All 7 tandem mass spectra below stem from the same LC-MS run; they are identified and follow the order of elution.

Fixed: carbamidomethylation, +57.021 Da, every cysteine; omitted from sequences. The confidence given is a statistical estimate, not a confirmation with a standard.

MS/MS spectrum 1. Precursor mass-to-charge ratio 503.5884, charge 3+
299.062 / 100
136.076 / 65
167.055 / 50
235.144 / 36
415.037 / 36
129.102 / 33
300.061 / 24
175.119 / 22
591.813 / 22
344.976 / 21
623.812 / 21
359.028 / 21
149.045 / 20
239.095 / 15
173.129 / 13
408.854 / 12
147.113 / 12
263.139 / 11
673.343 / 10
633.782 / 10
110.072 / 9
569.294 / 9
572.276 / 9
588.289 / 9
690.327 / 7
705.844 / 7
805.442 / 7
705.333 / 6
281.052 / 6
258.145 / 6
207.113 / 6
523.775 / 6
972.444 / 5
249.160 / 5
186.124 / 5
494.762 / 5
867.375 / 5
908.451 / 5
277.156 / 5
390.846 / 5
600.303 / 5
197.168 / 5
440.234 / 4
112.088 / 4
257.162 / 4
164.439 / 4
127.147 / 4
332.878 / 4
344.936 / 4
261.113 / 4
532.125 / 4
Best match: VYAETGRAPAAM(ox)QK (90%)
Ion assignments:
299.062 / 100 (?)
136.076 / 65 (imm. Y)
167.055 / 50 (?)
235.144 / 36 (a2)
415.037 / 36 (?)
129.102 / 33 (y1-H2O)
300.061 / 24 (?)
175.119 / 22 (?)
591.813 / 22 (y12-CH4SO^2+)
344.976 / 21 (?)
623.812 / 21 (y12^2+)
359.028 / 21 (?)
149.045 / 20 (?)
239.095 / 15 (?)
173.129 / 13 (?)
408.854 / 12 (?)
147.113 / 12 (y1)
263.139 / 11 (b2)
673.343 / 10 (y13-CH4SO^2+)
633.782 / 10 (?)
110.072 / 9 (?)
569.294 / 9 (?)
572.276 / 9 (?)
588.289 / 9 (y11^2+)
690.327 / 7 (?)
705.844 / 7 (?)
805.442 / 7 (?)
705.333 / 6 (y13^2+)
281.052 / 6 (?)
258.145 / 6 (y2-NH3)
207.113 / 6 (?)
523.775 / 6 (y10^2+)
972.444 / 5 (?)
249.160 / 5 (?)
186.124 / 5 (?)
494.762 / 5 (?)
867.375 / 5 (?)
908.451 / 5 (?)
277.156 / 5 (?)
390.846 / 5 (?)
600.303 / 5 (?)
197.168 / 5 (?)
440.234 / 4 (?)
112.088 / 4 (imm. R-NH3)
257.162 / 4 (y2-H2O)
164.439 / 4 (?)
127.147 / 4 (?)
332.878 / 4 (?)
344.936 / 4 (?)
261.113 / 4 (?)
532.125 / 4 (?)

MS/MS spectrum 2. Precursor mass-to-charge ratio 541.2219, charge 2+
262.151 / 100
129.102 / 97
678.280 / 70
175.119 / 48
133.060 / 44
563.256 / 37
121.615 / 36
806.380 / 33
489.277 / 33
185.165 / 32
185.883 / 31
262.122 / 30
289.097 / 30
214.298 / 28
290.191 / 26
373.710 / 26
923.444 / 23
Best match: DCKDWDSR (99%)
Ion assignments:
262.151 / 100 (y2)
129.102 / 97 (?)
678.280 / 70 (y5)
175.119 / 48 (y1)
133.060 / 44 (?)
563.256 / 37 (y4)
121.615 / 36 (?)
806.380 / 33 (y6)
489.277 / 33 (?)
185.165 / 32 (?)
185.883 / 31 (?)
262.122 / 30 (?)
289.097 / 30 (?)
214.298 / 28 (?)
290.191 / 26 (?)
373.710 / 26 (?)
923.444 / 23 (?)

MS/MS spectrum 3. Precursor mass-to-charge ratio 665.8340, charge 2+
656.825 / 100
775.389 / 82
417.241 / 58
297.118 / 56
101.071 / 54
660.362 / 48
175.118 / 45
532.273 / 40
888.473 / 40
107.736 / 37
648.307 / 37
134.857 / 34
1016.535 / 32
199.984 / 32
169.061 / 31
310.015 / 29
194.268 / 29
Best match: EGQQLDKDIER (99%)
Ion assignments:
656.825 / 100 (p-H2O^2+)
775.389 / 82 (y6)
417.241 / 58 (y3)
297.118 / 56 (b3-H2O)
101.071 / 54 (imm. Q)
660.362 / 48 (y5)
175.118 / 45 (y1)
532.273 / 40 (y4)
888.473 / 40 (y7)
107.736 / 37 (?)
648.307 / 37 (?)
134.857 / 34 (?)
1016.535 / 32 (y8)
199.984 / 32 (?)
169.061 / 31 (b2-H2O)
310.015 / 29 (?)
194.268 / 29 (?)

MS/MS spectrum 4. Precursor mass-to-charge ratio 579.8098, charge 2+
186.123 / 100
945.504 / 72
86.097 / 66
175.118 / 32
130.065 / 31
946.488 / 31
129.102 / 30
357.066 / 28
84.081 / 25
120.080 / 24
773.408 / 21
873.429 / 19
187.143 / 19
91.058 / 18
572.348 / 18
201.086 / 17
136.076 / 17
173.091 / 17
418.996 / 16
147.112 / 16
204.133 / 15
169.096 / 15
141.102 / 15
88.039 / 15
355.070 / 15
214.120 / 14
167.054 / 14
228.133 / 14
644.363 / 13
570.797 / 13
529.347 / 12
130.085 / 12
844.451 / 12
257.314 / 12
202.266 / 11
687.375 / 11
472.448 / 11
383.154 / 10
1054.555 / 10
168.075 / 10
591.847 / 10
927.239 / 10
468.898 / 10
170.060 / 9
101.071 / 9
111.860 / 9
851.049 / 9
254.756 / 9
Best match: NVTAEDLAAVR (99%)
Ion assignments:
186.123 / 100 (a2)
945.504 / 72 (y9)
86.097 / 66 (imm. L/I)
175.118 / 32 (y1)
130.065 / 31 (?)
946.488 / 31 (?)
129.102 / 30 (?)
357.066 / 28 (?)
84.081 / 25 (?)
120.080 / 24 (?)
773.408 / 21 (y7)
873.429 / 19 (?)
187.143 / 19 (?)
91.058 / 18 (?)
572.348 / 18 (?)
201.086 / 17 (?)
136.076 / 17 (?)
173.091 / 17 (?)
418.996 / 16 (?)
147.112 / 16 (?)
204.133 / 15 (?)
169.096 / 15 (?)
141.102 / 15 (?)
88.039 / 15 (imm. D)
355.070 / 15 (?)
214.120 / 14 (b2)
167.054 / 14 (?)
228.133 / 14 (?)
644.363 / 13 (y6)
570.797 / 13 (p-H2O^2+)
529.347 / 12 (y5)
130.085 / 12 (?)
844.451 / 12 (y8)
257.314 / 12 (?)
202.266 / 11 (?)
687.375 / 11 (?)
472.448 / 11 (?)
383.154 / 10 (?)
1054.555 / 10 (?)
168.075 / 10 (?)
591.847 / 10 (?)
927.239 / 10 (?)
468.898 / 10 (?)
170.060 / 9 (?)
101.071 / 9 (?)
111.860 / 9 (?)
851.049 / 9 (?)
254.756 / 9 (?)

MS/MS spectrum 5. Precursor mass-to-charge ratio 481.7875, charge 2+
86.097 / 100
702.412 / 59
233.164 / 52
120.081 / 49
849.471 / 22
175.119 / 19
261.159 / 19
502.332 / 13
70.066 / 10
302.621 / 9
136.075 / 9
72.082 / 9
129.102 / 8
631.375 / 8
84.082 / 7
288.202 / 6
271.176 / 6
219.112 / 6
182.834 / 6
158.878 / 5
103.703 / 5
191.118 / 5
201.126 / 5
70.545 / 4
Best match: IFAETILR (99%)
Ion assignments:
86.097 / 100 (imm. L/I)
702.412 / 59 (y6)
233.164 / 52 (a2)
120.081 / 49 (imm. F)
849.471 / 22 (?)
175.119 / 19 (y1)
261.159 / 19 (b2)
502.332 / 13 (y4)
70.066 / 10 (?)
302.621 / 9 (?)
136.075 / 9 (?)
72.082 / 9 (?)
129.102 / 8 (?)
631.375 / 8 (y5)
84.082 / 7 (?)
288.202 / 6 (y2)
271.176 / 6 (y2-NH3)
219.112 / 6 (internal-FA)
182.834 / 6 (?)
158.878 / 5 (?)
103.703 / 5 (?)
191.118 / 5 (internal-FA-CO)
201.126 / 5 (?)
70.545 / 4 (?)

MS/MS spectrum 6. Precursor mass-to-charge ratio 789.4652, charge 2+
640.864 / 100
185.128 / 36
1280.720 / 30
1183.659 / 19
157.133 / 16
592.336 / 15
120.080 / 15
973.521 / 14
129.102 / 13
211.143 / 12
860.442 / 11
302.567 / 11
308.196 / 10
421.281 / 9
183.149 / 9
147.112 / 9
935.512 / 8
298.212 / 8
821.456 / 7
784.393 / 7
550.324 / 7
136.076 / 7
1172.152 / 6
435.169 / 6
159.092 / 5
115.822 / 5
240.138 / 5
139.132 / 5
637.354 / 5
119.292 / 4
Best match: AILPPILESLANAQK (90%)
Ion assignments:
640.864 / 100 (y12^2+)
185.128 / 36 (b2)
1280.720 / 30 (y12)
1183.659 / 19 (y11)
157.133 / 16 (a2)
592.336 / 15 (y11^2+)
120.080 / 15 (?)
973.521 / 14 (y9)
129.102 / 13 (y1-H2O)
211.143 / 12 (internal-LP)
860.442 / 11 (y8)
302.567 / 11 (?)
308.196 / 10 (internal-LPP)
421.281 / 9 (internal-ILPP)
183.149 / 9 (internal-LP-CO)
147.112 / 9 (y1)
935.512 / 8 (?)
298.212 / 8 (b3)
821.456 / 7 (?)
784.393 / 7 (?)
550.324 / 7 (internal-PPILE)
136.076 / 7 (?)
1172.152 / 6 (?)
435.169 / 6 (?)
159.092 / 5 (?)
115.822 / 5 (?)
240.138 / 5 (?)
139.132 / 5 (?)
637.354 / 5 (internal-PPILES)
119.292 / 4 (?)

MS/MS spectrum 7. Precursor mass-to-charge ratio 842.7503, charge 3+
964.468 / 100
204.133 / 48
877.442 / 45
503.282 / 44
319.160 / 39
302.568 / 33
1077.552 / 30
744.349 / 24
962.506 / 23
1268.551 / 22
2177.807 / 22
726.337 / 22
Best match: ASEGTNALVSALGDYISSWTALDGK (90%)
Ion assignments:
964.468 / 100 (y9)
204.133 / 48 (y2)
877.442 / 45 (y8)
503.282 / 44 (y5)
319.160 / 39 (y3)
302.568 / 33 (?)
1077.552 / 30 (y10)
744.349 / 24 (b8)
962.506 / 23 (?)
1268.551 / 22 (?)
2177.807 / 22 (?)
726.337 / 22 (b8-H2O)

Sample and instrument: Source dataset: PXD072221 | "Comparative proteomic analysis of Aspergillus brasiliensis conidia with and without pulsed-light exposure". The sample analysed here came from Aspergillus brasiliensis CBS 101740. Sample conditions: strain: CBS 101740; material: conidia; treatment: untreated control; dose: 0 J/cm2. Digestion was done with trypsin. Instrument for these spectra: Q Exactive HF.